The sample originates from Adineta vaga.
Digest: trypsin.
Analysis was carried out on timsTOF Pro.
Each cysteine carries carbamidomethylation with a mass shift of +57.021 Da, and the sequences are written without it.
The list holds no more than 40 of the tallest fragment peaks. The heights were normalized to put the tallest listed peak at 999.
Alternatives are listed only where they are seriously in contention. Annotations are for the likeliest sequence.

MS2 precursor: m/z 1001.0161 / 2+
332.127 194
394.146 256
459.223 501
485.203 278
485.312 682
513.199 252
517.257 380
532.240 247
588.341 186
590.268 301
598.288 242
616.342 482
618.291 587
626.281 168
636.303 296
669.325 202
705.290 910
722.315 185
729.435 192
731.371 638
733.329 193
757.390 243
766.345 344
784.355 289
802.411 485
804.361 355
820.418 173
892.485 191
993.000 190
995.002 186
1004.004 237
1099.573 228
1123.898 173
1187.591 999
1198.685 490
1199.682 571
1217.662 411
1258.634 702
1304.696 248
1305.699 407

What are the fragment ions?
  485.31 y4+
  616.34 y5+
  729.44 y6+
  892.49 y7+
  1217.66 y10+
  1304.70 y11+
  513.20 b4+
  626.28 b5+
  784.36 b7+
  332.13 b3-H2O+
  766.35 b7-H2O+
  485.20 a4+
  598.29 a5+

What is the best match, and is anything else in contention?
  FDSYLASPDLYIMPQLK - 90%

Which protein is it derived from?
Conserved oligomeric Golgi complex subunit 6 (EDS130_LOCUS4573, A0A814UZJ6, Adineta ricciae), residues 577 to 593 (shared; other genes: 5).